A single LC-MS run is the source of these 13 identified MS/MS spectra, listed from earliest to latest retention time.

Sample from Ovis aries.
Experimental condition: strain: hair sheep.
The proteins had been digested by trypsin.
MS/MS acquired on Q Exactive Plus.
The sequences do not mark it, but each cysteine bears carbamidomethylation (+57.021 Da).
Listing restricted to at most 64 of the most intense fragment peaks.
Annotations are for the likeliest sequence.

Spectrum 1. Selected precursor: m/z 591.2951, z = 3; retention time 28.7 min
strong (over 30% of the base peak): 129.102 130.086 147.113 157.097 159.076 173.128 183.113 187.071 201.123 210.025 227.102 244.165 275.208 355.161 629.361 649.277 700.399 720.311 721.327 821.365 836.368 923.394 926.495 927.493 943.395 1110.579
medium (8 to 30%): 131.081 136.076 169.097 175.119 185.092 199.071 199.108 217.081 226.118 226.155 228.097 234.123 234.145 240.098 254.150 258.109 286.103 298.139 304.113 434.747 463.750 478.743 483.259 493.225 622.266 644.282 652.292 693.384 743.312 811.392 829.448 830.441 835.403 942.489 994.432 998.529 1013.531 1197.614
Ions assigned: y1+ 147.113 | y2+ 275.208 | y6+ 629.361 | y7+ 700.399 | y8+ 829.448 | y9+ 926.495 | y9++ 463.750 | y10+ 1013.531 | y11+ 1110.579 | y12+ 1197.614 | b2+ 201.123 | y1-H2O+ 129.102 | y1-NH3+ 130.086 | b2-H2O+ 183.113 | b3-H2O+ 254.150 | b7-H2O+ 644.282 | a2+ 173.128 | a3+ 244.165 | AAD internal 258.109 | SSE-H2O internal 286.103 | PEA internal 298.139 | SSE internal 304.113 | PAAD internal 355.161 | PAADK internal 483.259 | y9+ isotope 927.493
Potential peptides:
1) LSASSESPSPEAPAADKK (prob. 99%)

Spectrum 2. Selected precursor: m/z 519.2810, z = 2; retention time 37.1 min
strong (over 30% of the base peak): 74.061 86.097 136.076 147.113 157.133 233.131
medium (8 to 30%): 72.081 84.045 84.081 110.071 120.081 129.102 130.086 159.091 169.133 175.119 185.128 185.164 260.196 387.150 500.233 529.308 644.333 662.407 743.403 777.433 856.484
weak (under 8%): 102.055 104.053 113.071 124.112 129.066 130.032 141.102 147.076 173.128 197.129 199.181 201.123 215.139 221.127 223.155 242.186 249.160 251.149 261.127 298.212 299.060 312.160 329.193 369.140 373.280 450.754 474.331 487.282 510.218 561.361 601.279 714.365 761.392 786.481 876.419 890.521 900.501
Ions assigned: y1+ 147.113 | y2+ 260.196 | y3+ 373.280 | y4+ 474.331 | y5+ 561.361 | y6+ 662.407 | y7+ 777.433 | y8+ 890.521 | b2+ 261.127 | y1-H2O+ 129.102 | y1-NH3+ 130.086 | y2-H2O+ 242.186 | b2-CH4SO+ 197.129 | b5-CH4SO+ 500.233 | b6-CH4SO+ 601.279 | b7-CH4SO+ 714.365 | a2+ 233.131 | parent-CH4SO++ 487.282 | T immonium 74.061 | K-NH3 immonium 84.081 | L/I immonium 86.097 | M immonium 104.053
Potential peptides:
1) M(+15.99)LDTSTLLK (prob. 99%)

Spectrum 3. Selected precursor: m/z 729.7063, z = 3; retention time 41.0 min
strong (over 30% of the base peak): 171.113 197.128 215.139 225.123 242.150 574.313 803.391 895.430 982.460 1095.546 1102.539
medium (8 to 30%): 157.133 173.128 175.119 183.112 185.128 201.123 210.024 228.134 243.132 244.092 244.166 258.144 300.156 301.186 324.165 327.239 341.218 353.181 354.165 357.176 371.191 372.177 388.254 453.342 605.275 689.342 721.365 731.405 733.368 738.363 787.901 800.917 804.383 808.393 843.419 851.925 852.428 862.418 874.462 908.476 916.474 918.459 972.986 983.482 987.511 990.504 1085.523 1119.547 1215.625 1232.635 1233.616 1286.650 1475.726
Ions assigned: y5+ 605.275 | y6+ 733.368 | y7+ 862.418 | y8+ 990.504 | y9+ 1119.547 | y10+ 1232.635 | y12+ 1475.726 | y12++ 738.363 | y13++ 787.901 | y14++ 851.925 | y15++ 908.476 | y16++ 972.986 | b2+ 243.132 | b3+ 372.177 | y2-H2O+ 258.144 | y9-NH3+ 1102.539 | y10-NH3+ 1215.625 | y14-NH3++ 843.419 | b2-H2O+ 225.123 | b3-H2O+ 354.165 | a2+ 215.139 | LQV internal 341.218 | ELQ-H2O internal 353.181 | NEI internal 357.176 | ELQ internal 371.191 | y14++ isotope 852.428
Potential peptides:
1) EIELQVNEIEKEKEEAEK (prob. 99%)
Probable co-eluting peptide: VAAIDALNDGELQK (2+, m/z 728.89): b2+ 171.113 | b3+ 242.150 | y3+ 388.254 | y6+ 689.342 | y7+ 803.391 | y8+ 916.474 | y9+ 987.511 | y12+ 1286.650

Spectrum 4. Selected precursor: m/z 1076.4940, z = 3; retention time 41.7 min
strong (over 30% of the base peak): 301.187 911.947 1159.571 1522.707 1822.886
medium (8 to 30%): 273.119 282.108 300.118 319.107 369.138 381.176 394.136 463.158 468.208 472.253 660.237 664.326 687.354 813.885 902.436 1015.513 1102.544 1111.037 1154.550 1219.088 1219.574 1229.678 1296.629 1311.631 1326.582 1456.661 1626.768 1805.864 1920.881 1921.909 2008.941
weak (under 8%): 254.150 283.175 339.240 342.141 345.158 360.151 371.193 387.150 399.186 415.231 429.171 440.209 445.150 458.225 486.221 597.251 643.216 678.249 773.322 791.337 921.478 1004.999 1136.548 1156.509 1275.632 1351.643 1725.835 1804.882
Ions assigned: y3+ 301.187 | y4+ 415.231 | y5+ 472.253 | y9+ 902.436 | y10+ 1015.513 | y11+ 1102.544 | y12+ 1159.571 | y13+ 1296.629 | y14+ 1456.661 | y16+ 1626.768 | y16++ 813.885 | y17+ 1725.835 | y18+ 1822.886 | y18++ 911.947 | y20++ 1004.999 | y22++ 1111.037 | y23++ 1154.550 | y24++ 1219.088 | y25++ 1275.632 | b3+ 273.119 | b4+ 360.151 | b7+ 678.249 | b8+ 791.337 | y3-H2O+ 283.175 | y18-H2O+ 1804.882 | y18-NH3+ 1805.864 | b4-H2O+ 342.141 | b5-H2O+ 429.171 | b7-H2O+ 660.237 | b8-H2O+ 773.322 | PVG internal 254.150 | SPD-H2O internal 282.108 | SPD internal 300.118 | SCA internal 319.107 | CAL internal 345.158 | SPDS internal 387.150 | PDSV internal 399.186 | PVGICH internal 664.326
Potential peptides:
1) SQGSSCALESPDSVPVGICHGSLSQSQGNPGK (prob. 99%)

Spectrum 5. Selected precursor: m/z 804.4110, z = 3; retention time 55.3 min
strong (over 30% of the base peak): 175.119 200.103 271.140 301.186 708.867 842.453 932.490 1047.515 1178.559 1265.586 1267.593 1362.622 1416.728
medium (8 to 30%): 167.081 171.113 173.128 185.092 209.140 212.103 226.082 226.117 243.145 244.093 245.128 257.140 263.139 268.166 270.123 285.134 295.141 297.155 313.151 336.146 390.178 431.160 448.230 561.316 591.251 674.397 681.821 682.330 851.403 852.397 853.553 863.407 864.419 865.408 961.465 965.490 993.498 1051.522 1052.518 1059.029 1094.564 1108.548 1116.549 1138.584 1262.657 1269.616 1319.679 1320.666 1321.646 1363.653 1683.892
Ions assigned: y3+ 301.186 | y8+ 993.498 | y9+ 1094.564 | y11+ 1262.657 | y12+ 1319.679 | y13+ 1416.728 | y13++ 708.867 | y16+ 1683.892 | y16++ 842.453 | b2-H2O+ 270.123 | b20-NH3++ 1047.515 | AGP internal 226.117 | PGL internal 268.166 | PSQ-H2O internal 295.141 | PSQ internal 313.151
Potential peptides:
1) WTAGPSQPGLPGPATYRPEFPGK (prob. 90%)

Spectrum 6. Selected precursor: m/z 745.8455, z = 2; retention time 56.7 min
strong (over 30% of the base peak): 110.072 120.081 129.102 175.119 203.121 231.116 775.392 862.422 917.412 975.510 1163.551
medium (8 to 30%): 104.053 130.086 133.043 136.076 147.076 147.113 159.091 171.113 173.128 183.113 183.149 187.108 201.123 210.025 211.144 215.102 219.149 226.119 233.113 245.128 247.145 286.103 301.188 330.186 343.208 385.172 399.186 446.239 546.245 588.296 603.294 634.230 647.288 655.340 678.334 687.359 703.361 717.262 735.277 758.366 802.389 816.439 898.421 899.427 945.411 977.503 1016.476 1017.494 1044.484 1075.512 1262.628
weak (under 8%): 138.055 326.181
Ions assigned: y2+ 233.113 | b5+ 634.230 | b6+ 735.277 | b8+ 945.411 | b9+ 1044.484 | y2-H2O+ 215.102 | b6-H2O+ 717.262 | M immonium 104.053 | H immonium 110.072 | Y immonium 136.076
Potential peptides:
1) HSDYMTPLVVDVD (prob. 90%)

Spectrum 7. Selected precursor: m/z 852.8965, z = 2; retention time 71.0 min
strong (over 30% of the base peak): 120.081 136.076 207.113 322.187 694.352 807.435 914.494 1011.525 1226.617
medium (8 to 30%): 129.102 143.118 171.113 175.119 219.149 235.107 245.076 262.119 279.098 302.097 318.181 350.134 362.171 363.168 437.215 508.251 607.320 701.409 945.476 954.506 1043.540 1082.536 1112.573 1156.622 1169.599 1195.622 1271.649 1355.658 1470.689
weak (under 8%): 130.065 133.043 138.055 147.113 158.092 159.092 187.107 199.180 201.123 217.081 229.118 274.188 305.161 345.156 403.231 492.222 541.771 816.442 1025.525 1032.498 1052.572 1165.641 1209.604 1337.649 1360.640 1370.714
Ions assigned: y1+ 175.119 | y2+ 322.187 | y3+ 437.215 | y4+ 508.251 | y5+ 607.320 | y6+ 694.352 | y7+ 807.435 | y8+ 954.506 | y9+ 1011.525 | y10+ 1112.573 | y11+ 1169.599 | y12+ 1226.617 | y13+ 1355.658 | y14+ 1470.689 | b2+ 235.107 | b3+ 350.134 | y1-NH3+ 158.092 | y2-NH3+ 305.161 | y13-H2O+ 1337.649 | a2+ 207.113 | VA-CO internal 143.118 | VA internal 171.113 | SV internal 187.107 | LS internal 201.123 | DE-CO internal 217.081 | DE internal 245.076 | YD internal 279.098 | DEG internal 302.097 | GFL internal 318.181 | F immonium 120.081 | Y immonium 136.076
Potential peptides:
1) AYDEGGTGFLSVADFR (prob. 99%)
Probable co-eluting peptide: FNTFIHEDLWNIR (2+, m/z 852.93): b2+ 262.119 | b3+ 363.168 | y5+ 701.409 | y7+ 945.476 | y8+ 1082.536 | y9+ 1195.622

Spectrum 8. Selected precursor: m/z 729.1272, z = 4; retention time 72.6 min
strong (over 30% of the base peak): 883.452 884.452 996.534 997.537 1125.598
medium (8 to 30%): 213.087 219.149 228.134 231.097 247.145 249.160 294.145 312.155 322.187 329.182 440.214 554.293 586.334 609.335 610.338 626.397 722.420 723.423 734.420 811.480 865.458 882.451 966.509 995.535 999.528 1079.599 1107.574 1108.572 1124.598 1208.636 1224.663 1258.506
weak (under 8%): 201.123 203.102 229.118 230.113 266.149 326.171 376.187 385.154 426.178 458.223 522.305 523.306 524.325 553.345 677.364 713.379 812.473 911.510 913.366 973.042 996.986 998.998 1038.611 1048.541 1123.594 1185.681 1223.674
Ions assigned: y5+ 626.397 | y7+ 811.480 | y9+ 1038.611 | y10+ 1185.681 | y17++ 998.998 | y18++ 1048.541 | a2+ 249.160
Potential peptides:
1) IYQQWVVGVDKDCHFNLGQPLIQR (prob. 90%)

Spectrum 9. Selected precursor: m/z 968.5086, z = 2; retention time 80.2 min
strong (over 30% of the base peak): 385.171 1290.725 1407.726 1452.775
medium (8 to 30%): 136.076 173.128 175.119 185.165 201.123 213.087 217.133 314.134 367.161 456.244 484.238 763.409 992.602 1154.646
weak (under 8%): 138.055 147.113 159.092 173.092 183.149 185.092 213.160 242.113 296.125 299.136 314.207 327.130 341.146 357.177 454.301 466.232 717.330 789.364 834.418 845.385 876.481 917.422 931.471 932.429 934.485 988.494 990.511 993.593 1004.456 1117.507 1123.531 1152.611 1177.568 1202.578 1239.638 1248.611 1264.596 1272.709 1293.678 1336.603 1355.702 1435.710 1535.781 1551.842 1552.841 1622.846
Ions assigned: y1+ 175.119 | y7+ 763.409 | y10+ 1152.611 | y11+ 1239.638 | y13+ 1407.726 | y14+ 1535.781 | b2+ 201.123 | b3+ 314.207 | a2+ 173.128 | Y immonium 136.076
Potential peptides:
1) SLLSQPASFELPGYSALR (prob. 99%)

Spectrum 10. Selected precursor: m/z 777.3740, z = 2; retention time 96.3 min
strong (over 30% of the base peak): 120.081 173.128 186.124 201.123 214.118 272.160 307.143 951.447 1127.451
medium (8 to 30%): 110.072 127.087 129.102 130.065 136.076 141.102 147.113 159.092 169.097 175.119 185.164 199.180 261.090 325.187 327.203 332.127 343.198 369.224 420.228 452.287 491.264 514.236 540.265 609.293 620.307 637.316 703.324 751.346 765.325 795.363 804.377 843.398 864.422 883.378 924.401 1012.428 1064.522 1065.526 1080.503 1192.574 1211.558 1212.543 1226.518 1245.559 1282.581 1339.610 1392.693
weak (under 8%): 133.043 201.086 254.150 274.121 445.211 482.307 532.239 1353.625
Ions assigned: y1+ 147.113 | y2+ 307.143 | y3+ 420.228 | y4+ 491.264 | y5+ 620.307 | y6+ 751.346 | y9+ 1080.503 | y11+ 1282.581 | y12+ 1353.625 | b2+ 201.123 | b3+ 272.160 | b4+ 343.198 | y1-H2O+ 129.102 | y9-NH3++ 532.239 | b3-H2O+ 254.150 | b4-H2O+ 325.187 | a2+ 173.128 | AAM internal 274.121 | AME internal 332.127 | IMEA internal 445.211 | C(cam) immonium 133.043
Potential peptides:
1) SIAAMESIMEALCK (prob. 99%)
Probable co-eluting peptide: NVLVDEMDMMLSR (2+, m/z 776.86): y1+ 175.119 | b2+ 214.118 | b3+ 327.203 | y5+ 637.316 | y7+ 883.378 | y8+ 1012.428 | y9+ 1127.451 | y10+ 1226.518 | y11+ 1339.610

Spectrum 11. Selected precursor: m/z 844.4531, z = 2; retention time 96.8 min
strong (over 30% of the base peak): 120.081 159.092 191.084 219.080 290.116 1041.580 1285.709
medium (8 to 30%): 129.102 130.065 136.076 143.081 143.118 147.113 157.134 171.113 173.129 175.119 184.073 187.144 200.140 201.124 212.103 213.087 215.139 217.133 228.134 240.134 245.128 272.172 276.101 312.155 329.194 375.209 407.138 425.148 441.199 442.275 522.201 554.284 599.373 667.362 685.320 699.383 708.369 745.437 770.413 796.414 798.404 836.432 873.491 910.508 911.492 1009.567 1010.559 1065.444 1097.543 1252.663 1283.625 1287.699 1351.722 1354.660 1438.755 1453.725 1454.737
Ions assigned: y1+ 147.113 | y9+ 1041.580 | y11+ 1285.709 | b2+ 219.080 | b3+ 290.116 | y1-H2O+ 129.102 | a2+ 191.084 | PDV internal 312.155 | PDVE internal 441.199 | PDVEL internal 554.284 | PDVELI internal 667.362 | PFPDVE internal 685.320 | F immonium 120.081
Potential peptides:
1) SMAIPFPDVELIVEK (prob. 90%)

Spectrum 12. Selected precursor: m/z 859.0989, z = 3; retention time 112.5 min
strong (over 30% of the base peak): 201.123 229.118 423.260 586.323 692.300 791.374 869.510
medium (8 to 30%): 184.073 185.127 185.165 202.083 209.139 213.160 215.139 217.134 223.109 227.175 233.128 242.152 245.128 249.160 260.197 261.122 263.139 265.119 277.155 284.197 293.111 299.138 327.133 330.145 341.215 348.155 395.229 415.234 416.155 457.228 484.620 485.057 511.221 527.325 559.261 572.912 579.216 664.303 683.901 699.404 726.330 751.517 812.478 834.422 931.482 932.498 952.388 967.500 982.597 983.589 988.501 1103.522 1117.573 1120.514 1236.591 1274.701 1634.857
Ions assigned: y2+ 260.197 | y3+ 423.260 | y4+ 586.323 | y5+ 699.404 | y6+ 812.478 | y7+ 869.510 | y8+ 982.597 | y10+ 1274.701 | b3+ 416.155 | b4+ 579.216 | b5+ 692.300 | b6+ 791.374 | b9-H2O+ 1120.514 | a5+ 664.303 | LGI internal 284.197 | PYS-H2O internal 330.145 | PYS internal 348.155 | PYSY internal 511.221
Potential peptides:
1) YDHYLVPYSYYELGILYYLK (prob. 99%)

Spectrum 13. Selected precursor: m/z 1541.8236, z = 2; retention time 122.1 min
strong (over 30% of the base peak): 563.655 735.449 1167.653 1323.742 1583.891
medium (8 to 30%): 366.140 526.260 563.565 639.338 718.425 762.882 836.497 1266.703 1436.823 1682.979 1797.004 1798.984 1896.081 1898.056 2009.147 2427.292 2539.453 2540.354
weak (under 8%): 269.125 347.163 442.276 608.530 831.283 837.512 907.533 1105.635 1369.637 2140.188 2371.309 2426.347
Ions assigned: y4+ 442.276 | y7+ 735.449 | y8+ 836.497 | y9+ 907.533 | y11+ 1167.653 | y12+ 1266.703 | y13+ 1323.742 | y14+ 1436.823 | y15+ 1583.891 | y16+ 1682.979 | y17+ 1797.004 | y18+ 1896.081 | y19+ 2009.147 | y20+ 2140.188 | y7-NH3+ 718.425 | b3-H2O+ 269.125 | b6-H2O+ 526.260 | b7-H2O+ 639.338
Potential peptides:
1) GTQASVLGNDMLVNVFLGVPYATPPVGPLR (prob. 90%)